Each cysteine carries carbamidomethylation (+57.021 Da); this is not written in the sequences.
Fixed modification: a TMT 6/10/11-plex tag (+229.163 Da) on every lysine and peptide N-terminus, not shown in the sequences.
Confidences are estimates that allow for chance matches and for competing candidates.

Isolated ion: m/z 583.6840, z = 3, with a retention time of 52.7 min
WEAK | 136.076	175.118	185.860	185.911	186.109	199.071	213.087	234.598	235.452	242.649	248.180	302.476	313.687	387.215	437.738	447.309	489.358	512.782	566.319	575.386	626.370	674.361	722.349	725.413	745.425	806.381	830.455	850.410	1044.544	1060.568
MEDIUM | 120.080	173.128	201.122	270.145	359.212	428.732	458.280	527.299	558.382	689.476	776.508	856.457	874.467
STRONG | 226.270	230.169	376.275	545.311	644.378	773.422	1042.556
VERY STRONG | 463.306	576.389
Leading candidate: EVSVETVSILSK, probability 99%
Modifications: only the fixed ones | Elemental formula: C72[13C]8H139N15[15N]2O25 | Monoisotopic mass: 1748.0337 Da | Bonds covered: 11 of 11 | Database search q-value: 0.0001 | Source protein: A-kinase anchor protein 12 (AKAP12, Q02952) | Residues: 1249-1260 | Protein's organism: Homo sapiens | Measured neutral mass: 1748.030 Da
Annotation:
463.306	y2
576.389	y3
773.422	b5
376.275	y1
644.378	b4
230.169	intact tag
545.311	b3
1042.556	b8-H2O
173.128	int TV-CO
874.467	b6
856.457	b6-H2O
776.508	y5
689.476	y4
458.280	b2
527.299	b3-H2O
201.122	int TV
359.212	b1
558.382	y3-H2O
1060.568	b8
626.370	b4-H2O
745.425	a5

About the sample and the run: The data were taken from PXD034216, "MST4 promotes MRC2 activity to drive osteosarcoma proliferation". Sample origin: Homo sapiens. Recorded for this sample: strain: SaOS-2; material: osteosarcoma cells; tmt mix: MST4 overexpression and empty vector control, three replicates each. Digestion protease: trypsin. The spectra come from Orbitrap Fusion, and fragmentation was by HCD.